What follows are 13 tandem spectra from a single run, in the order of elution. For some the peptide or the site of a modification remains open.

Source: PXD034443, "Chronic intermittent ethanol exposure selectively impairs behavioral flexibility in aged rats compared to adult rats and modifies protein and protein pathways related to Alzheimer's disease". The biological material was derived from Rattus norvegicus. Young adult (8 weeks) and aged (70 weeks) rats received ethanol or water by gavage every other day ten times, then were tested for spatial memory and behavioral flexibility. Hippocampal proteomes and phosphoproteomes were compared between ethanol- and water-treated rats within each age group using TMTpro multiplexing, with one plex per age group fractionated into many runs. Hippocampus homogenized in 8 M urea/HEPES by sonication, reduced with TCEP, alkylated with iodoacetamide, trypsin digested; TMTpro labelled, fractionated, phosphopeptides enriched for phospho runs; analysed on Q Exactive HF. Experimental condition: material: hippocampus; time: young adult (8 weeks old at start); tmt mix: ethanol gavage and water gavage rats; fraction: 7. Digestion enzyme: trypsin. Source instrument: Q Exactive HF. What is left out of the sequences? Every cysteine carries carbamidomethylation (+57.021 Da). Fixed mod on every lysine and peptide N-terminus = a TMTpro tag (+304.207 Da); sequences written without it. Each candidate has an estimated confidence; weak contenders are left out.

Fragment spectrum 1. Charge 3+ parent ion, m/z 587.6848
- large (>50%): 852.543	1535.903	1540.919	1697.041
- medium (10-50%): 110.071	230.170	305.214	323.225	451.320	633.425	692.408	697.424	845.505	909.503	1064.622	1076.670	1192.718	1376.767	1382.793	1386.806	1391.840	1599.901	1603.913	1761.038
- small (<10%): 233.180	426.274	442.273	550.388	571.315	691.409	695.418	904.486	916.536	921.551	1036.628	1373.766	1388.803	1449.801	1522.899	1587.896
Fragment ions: 451.320 y1 +K; 550.388 y2 +V; 697.424 y3 +M[+15.9949]; 909.503 y5 +PD; 852.543 b2 +KD; 1064.622 b4 +PD; 633.425 y3-CH4SO; 845.505 y5-CH4SO; 1036.628 a4; 1761.038 parent; 305.214 whole tag
Possible identities:
1) KDPDM[+15.9949]VK, 99%
Measured neutral mass: 1760.033 Da

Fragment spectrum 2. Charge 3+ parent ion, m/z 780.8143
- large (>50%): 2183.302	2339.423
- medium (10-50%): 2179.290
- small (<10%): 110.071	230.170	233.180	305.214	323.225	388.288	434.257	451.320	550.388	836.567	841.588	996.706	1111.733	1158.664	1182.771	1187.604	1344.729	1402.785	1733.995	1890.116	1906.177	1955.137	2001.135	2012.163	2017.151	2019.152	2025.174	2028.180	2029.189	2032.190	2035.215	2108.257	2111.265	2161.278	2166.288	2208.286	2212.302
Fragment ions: 451.320 y1 +K; 996.706 y3 +LK; 1111.733 y4 +D; 1182.771 y5 +A; 434.257 b1 +E; 1158.664 b4 +KYE; 1344.729 b6 +AD; 1890.116 b8 +LK; 305.214 whole tag
Possible identities:
1) EKYEADLKK, 90%
Measured neutral mass: 2339.421 Da

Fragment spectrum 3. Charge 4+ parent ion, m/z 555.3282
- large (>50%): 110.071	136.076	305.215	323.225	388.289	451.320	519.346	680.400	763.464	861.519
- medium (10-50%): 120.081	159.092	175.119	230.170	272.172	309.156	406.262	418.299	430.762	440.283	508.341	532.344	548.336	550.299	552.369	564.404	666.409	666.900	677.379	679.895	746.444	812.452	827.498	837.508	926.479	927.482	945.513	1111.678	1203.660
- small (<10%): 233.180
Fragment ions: 451.320 y1 +K; 552.369 y2 +T; 666.409 y3 +N; 763.464 y4 +P; 430.762 y5²⁺ +P; 406.262 b1 +T; 519.346 b2 +L; 926.479 b5 +YED; 679.895 b6²⁺ +K; 746.444 y4-NH3; 309.156 internal-PPN; 677.379 internal-EDK; 136.076 immonium Y; 305.215 whole tag
Possible identities:
1) TLYEDKPPNTK, 99%
Measured neutral mass: 2217.284 Da

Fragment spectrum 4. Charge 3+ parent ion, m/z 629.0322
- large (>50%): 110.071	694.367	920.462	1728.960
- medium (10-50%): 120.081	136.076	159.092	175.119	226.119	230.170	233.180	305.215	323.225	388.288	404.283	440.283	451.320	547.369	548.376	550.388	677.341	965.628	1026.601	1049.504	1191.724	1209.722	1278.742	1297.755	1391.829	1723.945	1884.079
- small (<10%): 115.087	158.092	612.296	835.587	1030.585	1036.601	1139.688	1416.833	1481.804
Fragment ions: 175.119 y1 +R; 694.367 y5; 920.462 y7 +PE; 1049.504 y8 +E; 1481.804 y9 +K; 404.283 b1 +V; 965.628 b3 +KE; 1191.724 b5 +PE; 1416.833 b7 +PQ; 158.092 y1-NH3; 677.341 y5-NH3; 120.081 immonium F; 305.215 whole tag
Possible identities:
1) VKEPEPQFFR, 99%
Measured neutral mass: 1884.075 Da

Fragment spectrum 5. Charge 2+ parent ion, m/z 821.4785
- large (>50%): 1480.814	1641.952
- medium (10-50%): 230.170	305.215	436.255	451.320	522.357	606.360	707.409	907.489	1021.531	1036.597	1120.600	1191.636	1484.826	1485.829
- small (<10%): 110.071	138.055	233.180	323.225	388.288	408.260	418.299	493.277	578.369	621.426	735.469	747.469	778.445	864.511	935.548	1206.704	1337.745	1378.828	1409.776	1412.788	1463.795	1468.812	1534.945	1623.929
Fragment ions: 451.320 y1 +K; 418.299 b1 +I; 1191.636 b8; 1641.952 parent; 305.215 whole tag
Possible identities:
1) IQAMSEVQK, 60%
Measured neutral mass: 1640.942 Da

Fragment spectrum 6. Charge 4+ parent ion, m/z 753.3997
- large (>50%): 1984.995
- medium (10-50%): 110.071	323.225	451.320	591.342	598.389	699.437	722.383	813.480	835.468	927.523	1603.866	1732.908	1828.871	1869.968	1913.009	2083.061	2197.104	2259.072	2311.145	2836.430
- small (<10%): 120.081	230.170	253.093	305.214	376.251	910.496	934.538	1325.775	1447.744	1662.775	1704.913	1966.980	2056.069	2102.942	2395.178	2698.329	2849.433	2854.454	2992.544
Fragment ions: no ion series assigned
Possible identities: unidentified
Measured neutral mass: 3009.570 Da

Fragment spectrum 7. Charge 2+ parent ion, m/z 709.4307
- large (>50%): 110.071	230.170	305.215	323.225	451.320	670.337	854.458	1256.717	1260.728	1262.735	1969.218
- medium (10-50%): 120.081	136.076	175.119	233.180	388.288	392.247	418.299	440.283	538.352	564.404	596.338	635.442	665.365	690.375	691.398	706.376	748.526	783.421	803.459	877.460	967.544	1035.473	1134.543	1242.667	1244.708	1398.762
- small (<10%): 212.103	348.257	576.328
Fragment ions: no ion series assigned
Possible identities: unassigned
Measured neutral mass: 1416.847 Da

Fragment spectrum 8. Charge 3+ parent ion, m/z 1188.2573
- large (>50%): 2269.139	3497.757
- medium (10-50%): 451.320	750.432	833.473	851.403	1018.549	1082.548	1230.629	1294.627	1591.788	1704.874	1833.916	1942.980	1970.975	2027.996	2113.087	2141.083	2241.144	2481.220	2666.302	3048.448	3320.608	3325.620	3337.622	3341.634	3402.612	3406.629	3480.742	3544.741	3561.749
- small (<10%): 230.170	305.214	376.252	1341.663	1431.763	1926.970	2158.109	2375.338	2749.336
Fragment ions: no ion series assigned
Possible identities: not identified
Measured neutral mass: 3561.750 Da

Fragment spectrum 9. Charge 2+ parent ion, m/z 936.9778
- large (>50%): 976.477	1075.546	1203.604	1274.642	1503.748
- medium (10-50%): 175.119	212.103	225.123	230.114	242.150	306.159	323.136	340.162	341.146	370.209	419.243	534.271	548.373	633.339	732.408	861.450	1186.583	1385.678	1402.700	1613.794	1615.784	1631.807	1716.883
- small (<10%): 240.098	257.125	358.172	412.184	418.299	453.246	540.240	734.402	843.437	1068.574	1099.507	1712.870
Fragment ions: no ion series assigned
Possible identities: none found
Measured neutral mass: 1871.941 Da

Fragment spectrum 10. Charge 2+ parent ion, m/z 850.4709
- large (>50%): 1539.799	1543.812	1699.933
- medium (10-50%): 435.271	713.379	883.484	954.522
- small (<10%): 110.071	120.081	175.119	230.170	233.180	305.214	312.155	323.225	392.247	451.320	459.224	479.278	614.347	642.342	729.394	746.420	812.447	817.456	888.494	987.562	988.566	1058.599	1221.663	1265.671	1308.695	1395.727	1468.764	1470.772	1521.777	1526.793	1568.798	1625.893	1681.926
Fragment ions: 175.119 y1 +R; 435.271 y3 +FL; 746.420 y6 +PVD; 817.456 y7 +A; 888.494 y8 +A; 987.562 y9 +V; 1058.599 y10 +A; 1221.663 y11 +Y; 1308.695 y12 +S; 392.247 b1 +S; 479.278 b2 +S; 642.342 b3 +Y; 713.379 b4 +A; 812.447 b5 +V; 883.484 b6 +A; 954.522 b7 +A; 1265.671 b10 +PVD; 729.394 y6-NH3; 614.347 a3; 1699.933 parent; 312.155 internal-PVD; 459.224 internal-PVDF; 120.081 immonium F; 305.214 whole tag; 988.566 y9 isotope
Possible identities:
1) SSYAVAAPVDFLR, 99%
Measured neutral mass: 1698.927 Da

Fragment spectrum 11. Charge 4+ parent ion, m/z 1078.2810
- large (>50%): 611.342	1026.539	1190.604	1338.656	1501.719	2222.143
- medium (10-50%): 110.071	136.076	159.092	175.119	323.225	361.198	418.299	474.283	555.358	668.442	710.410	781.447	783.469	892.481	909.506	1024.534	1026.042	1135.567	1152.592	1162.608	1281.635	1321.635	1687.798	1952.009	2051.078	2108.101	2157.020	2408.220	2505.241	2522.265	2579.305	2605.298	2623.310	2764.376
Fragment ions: no ion series assigned
Possible identities: none found
Measured neutral mass: 4309.095 Da

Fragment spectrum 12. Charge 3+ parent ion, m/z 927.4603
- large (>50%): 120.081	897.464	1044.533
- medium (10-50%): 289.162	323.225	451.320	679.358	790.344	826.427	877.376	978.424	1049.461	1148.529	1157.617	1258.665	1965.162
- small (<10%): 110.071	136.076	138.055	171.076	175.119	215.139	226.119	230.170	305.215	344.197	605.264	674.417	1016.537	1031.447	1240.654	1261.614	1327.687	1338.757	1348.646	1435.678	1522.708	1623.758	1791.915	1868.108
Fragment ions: 175.119 y1 +R; 289.162 y2 +N; 605.264 y5 +SND; 790.344 y7 +GQ; 877.376 y8 +S; 978.424 y9 +T; 1049.461 y10 +A; 1148.529 y11 +V; 1261.614 y12 +L; 1348.646 y13 +S; 1435.678 y14 +S; 1522.708 y15 +S; 1623.758 y16 +T; 679.358 b4; 826.427 b5 +F; 897.464 b6 +A; 1044.533 b7 +F; 1157.617 b8 +I; 1258.665 b9 +T; 1031.447 y10-H2O; 1240.654 b9-H2O; 1327.687 b10-H2O; 1016.537 a7; 215.139 internal-IT; 120.081 immonium F; 305.215 whole tag
Possible identities:
1) ATSDFAFITSSSLVATSGQSNDNR, 99%
Measured neutral mass: 2779.359 Da

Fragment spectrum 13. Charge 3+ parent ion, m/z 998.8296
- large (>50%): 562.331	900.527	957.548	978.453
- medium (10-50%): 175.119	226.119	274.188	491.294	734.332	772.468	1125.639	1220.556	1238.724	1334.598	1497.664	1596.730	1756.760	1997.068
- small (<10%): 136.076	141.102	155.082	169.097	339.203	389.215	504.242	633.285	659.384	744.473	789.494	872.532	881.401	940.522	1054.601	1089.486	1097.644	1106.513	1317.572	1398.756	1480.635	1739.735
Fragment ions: 175.119 y1 +R; 274.188 y2 +V; 389.215 y3 +D; 504.242 y4 +D; 633.285 y5 +E; 734.332 y6 +T; 881.401 y7 +F; 978.453 y8 +P; 1106.513 y9 +Q; 1220.556 y10 +N; 1334.598 y11 +N; 1497.664 y12 +Y; 1596.730 y13 +V; 1756.760 y14 +C; 491.294 b1 +W; 562.331 b2 +A; 659.384 b3 +P; 772.468 b4 +L; 900.527 b5 +Q; 957.548 b6 +G; 1054.601 b7 +P; 1125.639 b8 +A; 1238.724 b9 +L; 1398.756 b10 +C; 1089.486 y9-NH3; 1317.572 y11-NH3; 1480.635 y12-NH3; 1739.735 y14-NH3; 940.522 b6-NH3; 744.473 a4; 872.532 a5; 1097.644 a8; 141.102 internal-AP-CO; 155.082 internal-GP; 169.097 internal-AP; 226.119 internal-QP; 339.203 internal-PLQ; 136.076 immonium Y
Possible identities:
1) WAPLQGPALCVYNNQPFTEDDVR, 99%
Measured neutral mass: 2993.467 Da